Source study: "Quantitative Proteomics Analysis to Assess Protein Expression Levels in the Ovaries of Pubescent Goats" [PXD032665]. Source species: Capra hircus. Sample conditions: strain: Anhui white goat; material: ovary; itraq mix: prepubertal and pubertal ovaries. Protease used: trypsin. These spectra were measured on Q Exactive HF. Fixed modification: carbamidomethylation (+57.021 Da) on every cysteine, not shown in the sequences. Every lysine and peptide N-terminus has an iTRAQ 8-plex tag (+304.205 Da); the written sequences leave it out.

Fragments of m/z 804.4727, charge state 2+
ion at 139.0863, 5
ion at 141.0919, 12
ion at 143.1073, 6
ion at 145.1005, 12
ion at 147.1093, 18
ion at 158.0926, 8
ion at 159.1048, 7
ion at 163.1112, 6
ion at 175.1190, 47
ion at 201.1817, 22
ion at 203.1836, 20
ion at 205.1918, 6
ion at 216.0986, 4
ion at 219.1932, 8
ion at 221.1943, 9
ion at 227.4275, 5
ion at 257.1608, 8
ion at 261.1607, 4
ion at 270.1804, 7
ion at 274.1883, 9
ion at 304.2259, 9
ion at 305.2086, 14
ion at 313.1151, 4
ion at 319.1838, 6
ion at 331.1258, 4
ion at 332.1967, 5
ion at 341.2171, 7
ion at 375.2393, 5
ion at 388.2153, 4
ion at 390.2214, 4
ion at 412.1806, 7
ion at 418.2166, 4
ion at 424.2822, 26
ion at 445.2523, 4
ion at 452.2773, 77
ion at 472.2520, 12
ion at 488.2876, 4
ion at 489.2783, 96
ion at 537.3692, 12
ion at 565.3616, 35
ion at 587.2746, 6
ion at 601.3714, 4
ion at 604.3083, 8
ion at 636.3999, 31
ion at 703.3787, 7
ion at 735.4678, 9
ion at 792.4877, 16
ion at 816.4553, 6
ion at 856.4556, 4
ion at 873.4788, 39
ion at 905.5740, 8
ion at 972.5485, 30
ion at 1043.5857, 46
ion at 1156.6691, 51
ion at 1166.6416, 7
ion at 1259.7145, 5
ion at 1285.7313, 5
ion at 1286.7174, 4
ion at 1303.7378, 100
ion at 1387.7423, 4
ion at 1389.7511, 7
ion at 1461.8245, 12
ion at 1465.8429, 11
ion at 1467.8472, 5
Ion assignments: y1-NH3 at 158.09 | y1 at 175.12 | int. NT at 216.10 | y2-NH3 at 257.16 | int. VGL at 270.18 | y2 at 274.19 | int. DNT-H2O at 313.12 | int. DNT at 331.13 | int. LAVG at 341.22 | y3 at 375.24 | a1 at 424.28 | b1 at 452.28 | y4-NH3 at 472.25 | y4 at 489.28 | a2 at 537.37 | b2 at 565.36 | y5-NH3 at 587.27 | y5 at 604.31 | b3 at 636.40 | y6 at 703.38 | b4 at 735.47 | b5 at 792.49 | y7 at 816.46 | y8-NH3 at 856.46 | y8 at 873.48 | b6 at 905.57 | y9 at 972.55 | y10 at 1043.59 | y11 at 1156.67
Candidates:
1) FLAVGLVDNTVR (99%)
Modifications: only the fixed ones; Calculated monoisotopic mass: 1606.9349 Da; Precursor error: -2.5 ppm; Bonds covered: 11 of 11; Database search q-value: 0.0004